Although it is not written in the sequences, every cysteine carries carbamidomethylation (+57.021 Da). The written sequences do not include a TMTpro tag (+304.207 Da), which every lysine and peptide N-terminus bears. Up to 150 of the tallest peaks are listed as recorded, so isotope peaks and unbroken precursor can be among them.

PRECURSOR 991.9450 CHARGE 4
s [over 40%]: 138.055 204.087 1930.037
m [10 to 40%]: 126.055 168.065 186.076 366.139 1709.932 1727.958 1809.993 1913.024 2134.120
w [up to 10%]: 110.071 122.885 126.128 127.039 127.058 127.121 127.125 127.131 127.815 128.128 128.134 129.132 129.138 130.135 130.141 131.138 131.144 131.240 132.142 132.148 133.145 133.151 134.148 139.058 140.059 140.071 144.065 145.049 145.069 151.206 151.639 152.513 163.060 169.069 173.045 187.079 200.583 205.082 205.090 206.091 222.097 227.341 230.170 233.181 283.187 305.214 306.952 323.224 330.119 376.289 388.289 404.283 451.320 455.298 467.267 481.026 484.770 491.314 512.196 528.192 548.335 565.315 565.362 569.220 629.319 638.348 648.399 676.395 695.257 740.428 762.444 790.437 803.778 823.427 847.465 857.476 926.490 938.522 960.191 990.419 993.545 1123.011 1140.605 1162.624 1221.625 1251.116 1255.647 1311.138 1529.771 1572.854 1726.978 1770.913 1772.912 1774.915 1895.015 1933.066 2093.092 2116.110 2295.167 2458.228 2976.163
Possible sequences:
- VSGQNPTSSNK carrying about 2238 Da of N-glycan of unsettled composition | probable
Neutral mass: 3963.751 Da
Peak identities: 126.128 is reporter | 127.121 is reporter | 127.125 is reporter | 127.131 is reporter | 128.128 is reporter | 128.134 is reporter | 129.132 is reporter | 129.138 is reporter | 130.135 is reporter | 130.141 is reporter | 131.138 is reporter | 131.144 is reporter | 132.142 is reporter | 132.148 is reporter | 133.145 is reporter | 133.151 is reporter | 134.148 is reporter | 138.055 is ox HexNAc fragment | 139.058 is ox HexNAc fragment M+1 | 144.065 is ox HexNAc fragment | 145.069 is ox HexNAc fragment M+1 | 168.065 is ox HexNAc-2H2O | 169.069 is ox HexNAc-2H2O M+1 | 186.076 is ox HexNAc-H2O | 187.079 is ox HexNAc-H2O M+1 | 204.087 is ox HexNAc | 205.090 is ox HexNAc M+1 | 206.091 is ox HexNAc M+2 | 305.214 is intact tag | 366.139 is ox HexHexNAc | 404.283 is b1 | 451.320 is y1 | 528.192 is ox Hex2HexNAc | 648.399 is a4 | 676.395 is b4 | 762.444 is a5 | 790.437 is b5 | 1930.037 is Y1 | 2295.167 is Y3

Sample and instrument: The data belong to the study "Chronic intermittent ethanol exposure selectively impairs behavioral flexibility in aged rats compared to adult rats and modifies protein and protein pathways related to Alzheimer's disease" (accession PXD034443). Sample: Rattus norvegicus. The sample: material: hippocampus; time: young adult (8 weeks old at start); tmt mix: ethanol gavage and water gavage rats; fraction: 1. The protein sample was treated with trypsin for digestion. MS instrument: Q Exactive HF.